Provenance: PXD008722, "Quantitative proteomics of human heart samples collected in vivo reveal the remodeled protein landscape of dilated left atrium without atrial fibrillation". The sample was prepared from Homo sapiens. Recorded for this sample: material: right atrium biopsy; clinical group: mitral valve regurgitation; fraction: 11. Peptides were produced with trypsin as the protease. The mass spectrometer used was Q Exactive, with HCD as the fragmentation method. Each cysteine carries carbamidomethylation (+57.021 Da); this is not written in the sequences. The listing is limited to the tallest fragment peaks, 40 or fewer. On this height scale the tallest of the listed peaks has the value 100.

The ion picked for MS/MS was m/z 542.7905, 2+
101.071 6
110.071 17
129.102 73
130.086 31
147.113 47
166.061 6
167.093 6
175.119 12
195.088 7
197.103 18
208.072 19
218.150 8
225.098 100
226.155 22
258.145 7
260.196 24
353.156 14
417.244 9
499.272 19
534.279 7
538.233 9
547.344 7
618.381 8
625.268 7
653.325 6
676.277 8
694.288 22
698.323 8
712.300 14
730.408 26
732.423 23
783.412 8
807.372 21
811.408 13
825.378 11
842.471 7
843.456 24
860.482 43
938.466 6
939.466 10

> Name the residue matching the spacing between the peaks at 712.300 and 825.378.
The spacing comes out at 113.078. That corresponds to leucine or isoleucine (L/I), residue mass 113.084.

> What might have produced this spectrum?
SHQNASSIIK 0.99

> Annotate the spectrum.
101.071: imm(Q) | 110.071: imm(H) | 129.102: y1-H2O+ | 130.086: y1-NH3+ | 147.113: y1+ | 197.103: a2+ | 225.098: b2+ | 260.196: y2+ | 353.156: b3+ | 499.272: y9++ | 534.279: precursor-NH3++ | 538.233: b5+ | 547.344: y5+ | 618.381: y6+ | 625.268: b6+ | 694.288: b7-H2O+ | 712.300: b7+ | 732.423: y7+ | 807.372: b8-H2O+ | 825.378: b8+ | 842.471: y8-H2O+ | 843.456: y8-NH3+ | 860.482: y8+ | 938.466: b9+

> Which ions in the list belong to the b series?
b2, b3, b5, b6, b7, b8 and b9.

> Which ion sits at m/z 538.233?
The ion b5+ gives the peak at m/z 538.233; it corresponds to the first 5 residues (SHQNA), charge 1+.